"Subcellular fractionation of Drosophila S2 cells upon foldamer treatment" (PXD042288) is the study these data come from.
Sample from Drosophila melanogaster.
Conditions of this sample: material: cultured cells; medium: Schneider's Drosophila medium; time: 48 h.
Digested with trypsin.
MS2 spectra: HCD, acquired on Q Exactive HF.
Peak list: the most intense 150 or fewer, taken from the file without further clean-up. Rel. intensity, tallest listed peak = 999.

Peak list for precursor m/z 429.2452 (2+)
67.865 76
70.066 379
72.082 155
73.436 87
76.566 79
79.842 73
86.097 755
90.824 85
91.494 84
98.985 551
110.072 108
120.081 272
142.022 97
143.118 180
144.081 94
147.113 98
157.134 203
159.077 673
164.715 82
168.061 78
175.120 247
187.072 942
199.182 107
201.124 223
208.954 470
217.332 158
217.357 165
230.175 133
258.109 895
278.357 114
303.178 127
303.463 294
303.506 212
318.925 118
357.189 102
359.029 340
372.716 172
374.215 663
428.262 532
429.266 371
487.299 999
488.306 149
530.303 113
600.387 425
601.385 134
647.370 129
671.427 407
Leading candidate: DAALLAQR - 0.99
PTMs: none; Matched intensity: 50%; Cleavages seen: 6 of 7; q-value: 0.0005; Protein match: Karst, isoform E (kst, A8JNJ6); Protein's organism: Drosophila melanogaster; Precursor neutral mass: 856.476 Da; Residues the ladder does not order: D1-A2
Peak assignments: 175.12 -> y1; 303.18 -> y2; 374.22 -> y3; 487.30 -> y4; 600.39 -> y5; 671.43 -> y6; 187.07 -> b2; 258.11 -> b3; 357.19 -> y3-NH3; 159.08 -> a2; 86.10 -> immonium L/I; 488.31 -> y4 13C; 601.39 -> y5 13C